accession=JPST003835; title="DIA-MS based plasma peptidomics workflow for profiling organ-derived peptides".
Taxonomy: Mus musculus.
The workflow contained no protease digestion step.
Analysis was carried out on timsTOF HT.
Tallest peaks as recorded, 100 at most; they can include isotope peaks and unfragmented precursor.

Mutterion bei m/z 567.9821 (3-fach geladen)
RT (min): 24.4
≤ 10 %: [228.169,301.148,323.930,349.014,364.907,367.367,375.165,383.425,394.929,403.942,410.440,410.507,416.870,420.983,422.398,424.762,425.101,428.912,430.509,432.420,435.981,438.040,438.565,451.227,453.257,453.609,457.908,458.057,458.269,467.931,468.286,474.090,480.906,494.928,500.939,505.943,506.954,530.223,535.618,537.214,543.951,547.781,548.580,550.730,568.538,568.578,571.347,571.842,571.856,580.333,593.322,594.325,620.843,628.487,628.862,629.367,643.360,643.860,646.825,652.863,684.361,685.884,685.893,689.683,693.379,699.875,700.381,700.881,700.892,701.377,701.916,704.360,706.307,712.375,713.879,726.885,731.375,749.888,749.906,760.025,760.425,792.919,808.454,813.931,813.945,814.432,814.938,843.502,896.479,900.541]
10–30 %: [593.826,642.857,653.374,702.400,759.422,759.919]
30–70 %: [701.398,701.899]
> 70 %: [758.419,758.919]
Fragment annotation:
ion	m/z
y7	843.502
y8	900.541
y10++	571.347
y11++	652.863
y12++	701.398
y12+++	467.931
y13++	758.419
b3	301.148
b11++	628.862
b14++	792.919
y13-NH3++	749.906
int NPY	375.165
b11++ M+1	629.367
y12++ M+1	701.899
y12++ M+2	702.400
y13++ M+1	758.919
y13++ M+2	759.422
y13++ M+3	759.919
Proposed peptides:
  SVNPYLQGKRLDNVV | 99%
PTMs: none
Molecular formula: C75H124N22O23
Theoretical neutral mass: 1700.9210 Da
Precursor mass error: +2.1 ppm
Share of listed intensity explained: 50%
Backbone bonds with an ion: 8 of 14
Source protein: Neuroendocrine protein 7B2 (Scg5, P12961)
Species: Mus musculus
Residues whose order the peaks leave open: S1-V2, L6-Q7, K9-L11, D12-V14